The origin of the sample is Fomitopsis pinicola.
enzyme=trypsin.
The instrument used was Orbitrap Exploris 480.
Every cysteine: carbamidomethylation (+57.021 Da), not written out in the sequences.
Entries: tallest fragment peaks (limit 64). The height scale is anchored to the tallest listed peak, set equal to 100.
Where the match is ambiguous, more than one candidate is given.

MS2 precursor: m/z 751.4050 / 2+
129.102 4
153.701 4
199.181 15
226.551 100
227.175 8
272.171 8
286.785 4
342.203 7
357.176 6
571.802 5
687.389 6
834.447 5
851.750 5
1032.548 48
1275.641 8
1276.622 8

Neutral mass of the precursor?
1500.795 Da, from (m/z − 1.00728) × 2.

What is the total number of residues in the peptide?
Peptide length = 13 residues.

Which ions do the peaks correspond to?
272.17 -> y2 +PR; 687.39 -> y6; 834.45 -> y7 +F; 1032.55 -> y9 +PT; 1275.64 -> y11 +DQ; 227.18 -> b2 +IL; 342.20 -> b3 +D; 571.80 -> y10-18^2; 199.18 -> a2; 357.18 -> int(LDQ)

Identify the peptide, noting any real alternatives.
ILDQPTFSSIQPR
P(correct): 0.99

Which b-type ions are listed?
b2 and b3.

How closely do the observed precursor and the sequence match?
Calculation gives m/z 751.4041, hence an error of +1.2 ppm.

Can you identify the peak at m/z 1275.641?
m/z: 1275.641 | Ion: y11 | Description: the last 11 residues (DQPTFSSIQPR), charge 1+